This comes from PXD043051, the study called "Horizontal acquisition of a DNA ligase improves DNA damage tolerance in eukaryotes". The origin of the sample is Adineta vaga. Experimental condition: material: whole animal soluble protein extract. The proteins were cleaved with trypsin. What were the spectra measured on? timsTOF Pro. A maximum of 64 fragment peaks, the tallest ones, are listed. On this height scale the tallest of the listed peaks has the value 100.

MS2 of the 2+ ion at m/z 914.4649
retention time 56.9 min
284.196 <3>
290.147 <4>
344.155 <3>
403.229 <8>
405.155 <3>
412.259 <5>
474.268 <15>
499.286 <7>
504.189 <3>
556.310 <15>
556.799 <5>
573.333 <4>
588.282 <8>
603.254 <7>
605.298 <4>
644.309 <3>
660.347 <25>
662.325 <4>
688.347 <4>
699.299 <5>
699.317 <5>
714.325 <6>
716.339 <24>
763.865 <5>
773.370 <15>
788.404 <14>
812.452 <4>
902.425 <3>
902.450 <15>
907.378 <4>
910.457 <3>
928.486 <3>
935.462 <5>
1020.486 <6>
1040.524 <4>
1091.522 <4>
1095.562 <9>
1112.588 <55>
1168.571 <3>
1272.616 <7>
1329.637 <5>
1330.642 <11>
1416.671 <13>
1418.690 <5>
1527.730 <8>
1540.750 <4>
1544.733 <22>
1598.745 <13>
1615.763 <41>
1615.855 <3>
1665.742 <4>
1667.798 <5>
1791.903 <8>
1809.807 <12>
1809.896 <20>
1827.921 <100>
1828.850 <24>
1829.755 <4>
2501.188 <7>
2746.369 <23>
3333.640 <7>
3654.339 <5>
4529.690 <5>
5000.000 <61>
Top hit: VIAQSGC(+57.02)PLNQWAIDR
Match confidence: 0.99
Monoisotopic mass: 1826.9098 Da
Precursor error: +3.0 ppm
Bond coverage: 12 of 15
Precursor neutral mass: 1826.915 Da
Order not fixed by the main ion series: V1-I2, P8-L9, D15-R16
Fragment assignments:
ion	m/z
y2	290.147
y3	403.229
y4	474.268
y5	660.347
y6	788.404
y7	902.450
y9	1112.588
y9²⁺	556.799
y10	1272.616
y11	1329.637
y12	1416.671
y13	1544.733
y14	1615.763
b3	284.196
b4	412.259
b5	499.286
b6	556.310
b7	716.339
b10	1040.524
b11	1168.571
y9-NH3	1095.562
y13-H2O²⁺	763.865
y14-NH3	1598.745
b7-NH3	699.317
a7	688.347
prec	1827.921
int(AQSG)	344.155